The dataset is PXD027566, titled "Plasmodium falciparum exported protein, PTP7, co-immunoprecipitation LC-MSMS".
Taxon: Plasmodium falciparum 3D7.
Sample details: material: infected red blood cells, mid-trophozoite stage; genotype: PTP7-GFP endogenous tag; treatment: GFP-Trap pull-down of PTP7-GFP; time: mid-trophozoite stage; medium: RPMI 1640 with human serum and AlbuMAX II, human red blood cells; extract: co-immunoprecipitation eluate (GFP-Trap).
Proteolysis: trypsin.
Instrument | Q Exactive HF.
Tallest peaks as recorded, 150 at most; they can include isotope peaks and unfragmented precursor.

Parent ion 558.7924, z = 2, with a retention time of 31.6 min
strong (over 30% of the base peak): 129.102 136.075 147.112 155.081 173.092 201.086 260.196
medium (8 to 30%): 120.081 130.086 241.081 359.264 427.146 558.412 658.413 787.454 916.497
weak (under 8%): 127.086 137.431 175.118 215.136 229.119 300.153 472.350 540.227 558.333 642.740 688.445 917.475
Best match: AEEEADLVIK (99%)
Molecular formula: C48H81N11O19
Error: -0.7 ppm
Matched intensity: 68%
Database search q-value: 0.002
Source protein: V-type proton ATPase subunit G, putative (PF3D7_1323200, Q8IE84)
Position in protein: 17-26
Species: Plasmodium falciparum
Neutral mass: 1115.570 Da
Interpreted peaks: 129.102: y1-18; 130.086: y1-17; 147.112: y1; 173.092: a2; 201.086: b2; 229.119: DL internal; 260.196: y2; 300.153: ADL internal; 359.264: y3; 472.350: y4; 658.413: y6; 787.454: y7; 916.497: y8